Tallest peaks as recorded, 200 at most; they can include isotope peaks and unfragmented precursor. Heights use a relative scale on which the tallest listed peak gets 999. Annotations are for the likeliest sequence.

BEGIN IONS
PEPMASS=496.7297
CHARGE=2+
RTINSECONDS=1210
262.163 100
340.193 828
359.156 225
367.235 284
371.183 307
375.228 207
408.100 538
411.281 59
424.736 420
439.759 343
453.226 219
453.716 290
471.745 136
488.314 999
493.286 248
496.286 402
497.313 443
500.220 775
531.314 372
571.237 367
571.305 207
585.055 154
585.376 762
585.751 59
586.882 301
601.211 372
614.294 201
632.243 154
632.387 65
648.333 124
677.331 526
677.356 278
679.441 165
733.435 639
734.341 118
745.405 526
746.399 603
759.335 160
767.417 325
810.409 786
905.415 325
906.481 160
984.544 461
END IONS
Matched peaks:
375.228  y(3)
488.314  y(4)
585.376  y(5)
745.405  y(6)
905.415  y(7)
453.226  y(7)++
408.100  b(3)
Interpretation: SC(cam)C(cam)PLEVK
Confidence: secure, 99%
Mods: carbamidomethylation on C2 and carbamidomethylation on C3; Molecular formula: C40H69N11O14S2; Bond coverage: 5 of 7; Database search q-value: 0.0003; Order taken from the database: E6-K8

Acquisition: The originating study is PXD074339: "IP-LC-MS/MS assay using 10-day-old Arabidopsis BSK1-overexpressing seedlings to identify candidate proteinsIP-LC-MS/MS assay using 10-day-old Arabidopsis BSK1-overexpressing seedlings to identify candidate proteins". The specimen is from Arabidopsis thaliana. Protease used: trypsin. Acquisition: CID on timsTOF Pro.